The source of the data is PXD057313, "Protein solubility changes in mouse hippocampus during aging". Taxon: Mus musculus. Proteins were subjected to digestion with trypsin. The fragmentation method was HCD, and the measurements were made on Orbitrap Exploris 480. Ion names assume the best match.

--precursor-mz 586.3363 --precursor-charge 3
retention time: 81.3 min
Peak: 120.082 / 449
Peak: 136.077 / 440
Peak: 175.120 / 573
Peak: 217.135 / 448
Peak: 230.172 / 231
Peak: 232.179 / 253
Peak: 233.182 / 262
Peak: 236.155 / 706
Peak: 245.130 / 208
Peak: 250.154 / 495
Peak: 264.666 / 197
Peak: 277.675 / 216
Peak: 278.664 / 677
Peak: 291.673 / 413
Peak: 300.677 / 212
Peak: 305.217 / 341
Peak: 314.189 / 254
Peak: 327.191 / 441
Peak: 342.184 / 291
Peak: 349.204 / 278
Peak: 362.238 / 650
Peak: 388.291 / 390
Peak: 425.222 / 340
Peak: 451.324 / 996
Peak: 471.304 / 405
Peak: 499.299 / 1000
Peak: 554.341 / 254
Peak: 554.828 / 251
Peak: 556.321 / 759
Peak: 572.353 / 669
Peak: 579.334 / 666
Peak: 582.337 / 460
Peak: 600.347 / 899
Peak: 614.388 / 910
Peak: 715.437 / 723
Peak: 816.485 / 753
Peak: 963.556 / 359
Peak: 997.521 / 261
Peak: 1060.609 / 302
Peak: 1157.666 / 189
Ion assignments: 120.082 -> imm. F, 136.077 -> imm. Y, 217.135 -> internal-PF-CO, 245.130 -> internal-PF, 250.154 -> b_2^2, 291.673 -> b_3-H2O^2, 300.677 -> b_3^2, 305.217 -> cleaved tag, 342.184 -> internal-PPF, 349.204 -> b_4^2, 362.238 -> b_1, 451.324 -> y_1, 471.304 -> a_2, 499.299 -> b_2, 572.353 -> a_3, 579.334 -> y_7^2, 582.337 -> b_3-H2O, 600.347 -> b_3, 614.388 -> y_2, 715.437 -> y_3, 816.485 -> y_4, 963.556 -> y_5, 1060.609 -> y_6, 1157.666 -> y_7
Candidate peptides:
* [TMTpro]-GHTPPFTTYK[TMTpro], 99%
Mods: a TMTpro tag on the N-terminus and a TMTpro tag on K10 | Monoisotopic mass: 1755.9805 Da | Precursor mass error: +3.7 ppm | Intensity explained: 67% | Cleavages seen: 9 of 9 | Organism: Mus musculus | Observed mass: 1755.987 Da